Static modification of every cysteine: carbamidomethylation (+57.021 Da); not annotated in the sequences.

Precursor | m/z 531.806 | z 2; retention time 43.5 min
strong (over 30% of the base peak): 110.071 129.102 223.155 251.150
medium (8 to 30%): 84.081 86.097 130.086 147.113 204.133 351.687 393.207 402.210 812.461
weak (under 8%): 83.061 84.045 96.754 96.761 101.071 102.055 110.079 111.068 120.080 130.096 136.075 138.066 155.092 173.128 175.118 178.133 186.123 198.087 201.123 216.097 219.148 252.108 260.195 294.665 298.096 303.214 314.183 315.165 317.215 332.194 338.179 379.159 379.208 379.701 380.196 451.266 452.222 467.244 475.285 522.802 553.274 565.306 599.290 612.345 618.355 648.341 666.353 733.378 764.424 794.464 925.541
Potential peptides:
1. HITVHNTLK (prob. 99%)
PTMs: none | Matched intensity: 77%
Interpreted peaks: 147.113: y1, 260.195: y2, 475.285: y4, 612.345: y5, 812.461: y7, 925.541: y8, 251.150: b2, 451.266: b4, 294.665: b5 2+, 351.687: b6 2+, 402.210: b7 2+, 129.102: y1-H2O, 130.086: y1-NH3, 393.207: b7-H2O 2+, 223.155: a2, 522.802: prec-H2O 2+, 173.128: int. TV-CO, 198.087: int. NT-H2O, 201.123: int. TV, 216.097: int. NT, 252.108: int. HN, 338.179: int. TVH, 452.222: int. TVHN, 84.081: Imm-K-NH3, 86.097: Imm-L/I, 110.071: Imm-H

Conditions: The sample material stems from Trichoplax sp. H2. The sample was digested using trypsin. These are HCD spectra acquired on Q Exactive.